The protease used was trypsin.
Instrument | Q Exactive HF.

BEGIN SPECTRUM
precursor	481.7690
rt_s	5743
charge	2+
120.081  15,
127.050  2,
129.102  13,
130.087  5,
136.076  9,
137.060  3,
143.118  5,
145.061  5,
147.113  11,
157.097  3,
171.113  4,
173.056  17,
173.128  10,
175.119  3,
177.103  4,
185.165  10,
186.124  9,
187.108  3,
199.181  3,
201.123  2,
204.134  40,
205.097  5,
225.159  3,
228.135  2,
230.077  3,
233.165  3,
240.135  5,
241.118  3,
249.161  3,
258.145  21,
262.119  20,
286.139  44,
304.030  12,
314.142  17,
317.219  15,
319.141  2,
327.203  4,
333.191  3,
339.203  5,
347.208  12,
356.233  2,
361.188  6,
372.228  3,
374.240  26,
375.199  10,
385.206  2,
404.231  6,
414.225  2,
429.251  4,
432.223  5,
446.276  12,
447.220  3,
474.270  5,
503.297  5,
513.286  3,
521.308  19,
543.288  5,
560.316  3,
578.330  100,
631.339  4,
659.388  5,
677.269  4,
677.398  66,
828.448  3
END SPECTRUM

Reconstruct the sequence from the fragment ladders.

Precursor (2+) at m/z 481.7690: neutral mass 961.523 Da.

y fragments, read from the C-terminus, starting with one water and one proton (19.018):
y1 147.113: +128.095 = K
y2 204.134: +57.021 = G
y3 317.219: +113.085 = L/I
y4 374.240: +57.021 = G
y5 521.308: +147.068 = F
y6 578.330: +57.022 = G
y7 677.398: +99.068 = V
Delta mass, final y ion to intact peptide (MH+): 285.13 = a gap (could be E + R, or V + W, in either order)

b series | from N-terminus | start H+ (1.007):
b2 173.056: +172.049 = a gap (could be D + G, in either order)
b3 286.139: +113.083 = L/I
b4 385.206: +99.067 = V

That gives <gap 172.049>LVGFGLGK; these steps do not settle the rest. Any L could be I.

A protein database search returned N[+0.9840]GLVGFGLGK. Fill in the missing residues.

172.049: N[+0.9840]G, 172.048 by calculation
The peptide's calculated mass is 961.523 Da.

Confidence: 99%
Peak labels: {"immonium F": 120.081, "y1-H2O+": 129.102, "y1-NH3+": 130.087, "int. GL-CO": 143.118, "a2+": 145.061, "y1+": 147.113, "int. VG": 157.097, "int. GL": 171.113, "b2+": 173.056, "int. GF-CO": 177.103, "y2-H2O+": 186.124, "y2-NH3+": 187.108, "y2+": 204.134, "int. GF": 205.097, "int. GLG": 228.135, "a3+": 258.145, "int. GFG": 262.119, "b3+": 286.139, "y3+": 317.219, "int. GLVG": 327.203, "y7++": 339.203, "int. VGFG": 361.188, "y4+": 374.240, "int. GFGL": 375.199, "b4+": 385.206, "y5+": 521.308, "y6+": 578.330, "y7+": 677.398}